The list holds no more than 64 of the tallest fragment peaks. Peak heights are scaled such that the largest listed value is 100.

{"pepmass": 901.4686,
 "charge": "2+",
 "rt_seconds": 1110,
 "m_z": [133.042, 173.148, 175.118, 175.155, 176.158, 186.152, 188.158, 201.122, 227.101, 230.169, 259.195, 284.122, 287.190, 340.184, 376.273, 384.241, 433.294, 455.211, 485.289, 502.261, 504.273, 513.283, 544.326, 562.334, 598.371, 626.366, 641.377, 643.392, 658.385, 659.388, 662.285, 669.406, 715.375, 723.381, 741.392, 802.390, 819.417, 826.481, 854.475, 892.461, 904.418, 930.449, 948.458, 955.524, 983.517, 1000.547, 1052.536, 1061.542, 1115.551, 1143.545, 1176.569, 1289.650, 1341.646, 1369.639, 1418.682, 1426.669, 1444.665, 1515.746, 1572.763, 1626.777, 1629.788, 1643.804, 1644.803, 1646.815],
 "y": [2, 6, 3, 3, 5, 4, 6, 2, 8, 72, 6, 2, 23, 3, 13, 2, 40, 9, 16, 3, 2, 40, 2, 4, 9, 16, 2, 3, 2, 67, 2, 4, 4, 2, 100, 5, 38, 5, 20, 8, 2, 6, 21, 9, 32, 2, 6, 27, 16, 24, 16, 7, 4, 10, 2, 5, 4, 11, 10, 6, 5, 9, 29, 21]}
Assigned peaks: 133.042 [imm C(cam)], 227.101 [internal PE], 230.169 [cleaved tag], 259.195 [a_1], 284.122 [internal PEG], 287.190 [b_1], 340.184 [internal PEI], 376.273 [y_1], 384.241 [b_2], 433.294 [y_2], 455.211 [internal PEID], 485.289 [a_3], 513.283 [b_3], 544.326 [y_3-H2O], 562.334 [y_3], 598.371 [a_4], 626.366 [b_4], 641.377 [y_4-H2O], 659.388 [y_4], 723.381 [b_5-H2O], 741.392 [b_5], 802.390 [y_5-NH3], 819.417 [y_5], 826.481 [a_6], 854.475 [b_6], 892.461 [p-H2O 2+], 930.449 [y_6-H2O], 948.458 [y_6], 955.524 [a_7], 983.517 [b_7], 1061.542 [y_7], 1115.551 [a_8], 1143.545 [b_8], 1176.569 [y_8], 1289.650 [y_9], 1341.646 [a_10], 1369.639 [b_10], 1418.682 [y_10], 1426.669 [b_11], 1515.746 [y_11]
Peptide: (+229.16)-GPEIDIEC(+57.02)PEGK(+229.16) (prob. 99%)
Molecular formula: C72[13C]8H130N16[15N]2O26S
Theoretical neutral mass: 1800.9333 Da
Precursor mass error: -5.9 ppm
Matched intensity: 83%
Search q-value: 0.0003
Neutral mass: 1800.923 Da
Order not shown by the fragments: none

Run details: Digestion was done with trypsin. MS2 fragmentation method: HCD.